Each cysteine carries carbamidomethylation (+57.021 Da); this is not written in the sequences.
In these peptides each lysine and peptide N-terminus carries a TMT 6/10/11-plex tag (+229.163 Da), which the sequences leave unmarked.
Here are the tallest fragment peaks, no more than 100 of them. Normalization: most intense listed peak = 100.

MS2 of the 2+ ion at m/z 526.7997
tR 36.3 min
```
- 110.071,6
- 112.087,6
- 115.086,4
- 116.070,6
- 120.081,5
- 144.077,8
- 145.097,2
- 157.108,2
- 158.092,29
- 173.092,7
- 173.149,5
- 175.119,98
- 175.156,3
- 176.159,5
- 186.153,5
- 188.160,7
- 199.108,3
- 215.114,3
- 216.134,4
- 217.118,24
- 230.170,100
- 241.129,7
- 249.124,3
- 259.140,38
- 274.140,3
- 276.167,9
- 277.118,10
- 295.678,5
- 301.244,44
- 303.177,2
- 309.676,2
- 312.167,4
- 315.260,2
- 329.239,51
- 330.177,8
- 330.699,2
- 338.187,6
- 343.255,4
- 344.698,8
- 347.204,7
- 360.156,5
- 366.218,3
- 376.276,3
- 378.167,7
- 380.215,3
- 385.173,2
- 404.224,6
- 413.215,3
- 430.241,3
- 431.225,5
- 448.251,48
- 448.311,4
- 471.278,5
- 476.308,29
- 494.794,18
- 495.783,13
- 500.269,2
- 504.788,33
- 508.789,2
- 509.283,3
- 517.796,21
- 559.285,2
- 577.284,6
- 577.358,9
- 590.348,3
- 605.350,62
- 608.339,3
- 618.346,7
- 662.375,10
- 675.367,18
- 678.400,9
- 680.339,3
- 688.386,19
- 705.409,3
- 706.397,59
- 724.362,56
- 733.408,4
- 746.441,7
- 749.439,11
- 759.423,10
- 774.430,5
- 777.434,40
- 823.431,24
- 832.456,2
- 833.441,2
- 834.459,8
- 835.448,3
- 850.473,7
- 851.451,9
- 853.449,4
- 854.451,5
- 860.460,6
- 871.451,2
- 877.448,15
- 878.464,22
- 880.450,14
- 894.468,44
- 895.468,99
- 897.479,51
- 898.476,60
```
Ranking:
1) VFETATR, 0.99
PTMs: only the fixed ones; Measured neutral mass: 1051.585 Da; Specificity: one end was not made by the enzyme; Order taken from the database: none
Fragment ions: 175.119 [y(1)], 276.167 [y(2)], 347.204 [y(3)], 448.251 [y(4)], 724.362 [y(6)], 329.239 [b(1)], 476.308 [b(2)], 605.350 [b(3)], 706.397 [b(4)], 777.434 [b(5)], 157.108 [y(1)-H2O], 158.092 [y(1)-NH3], 259.140 [y(2)-NH3], 330.177 [y(3)-NH3], 430.241 [y(4)-H2O], 431.225 [y(4)-NH3], 559.285 [y(5)-H2O], 688.386 [b(4)-H2O], 759.423 [b(5)-H2O], 301.244 [a(1)], 448.311 [a(2)], 577.358 [a(3)], 678.400 [a(4)], 749.439 [a(5)], 517.796 [precursor-H2O^2+], 145.097 [internal-TA-CO], 173.092 [internal-TA], 249.124 [internal-FE-CO], 274.140 [internal-TAT], 277.118 [internal-FE], 360.156 [internal-FET-H2O], 378.167 [internal-FET], 112.087 [R-NH3 immonium], 120.081 [F immonium], 230.170 [whole tag]

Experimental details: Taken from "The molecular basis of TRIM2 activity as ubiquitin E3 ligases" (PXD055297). Organisms in this study: Homo sapiens and Mus musculus. Lysis, reduction/alkylation, SP3 trypsin digestion, TMT isobaric labelling, pooling, offline high pH reversed-phase fractionation; nanoLC C18 with DDA on Orbitrap Fusion Lumos, positive mode. Peptides were produced with trypsin as the protease. Fragmentation by HCD.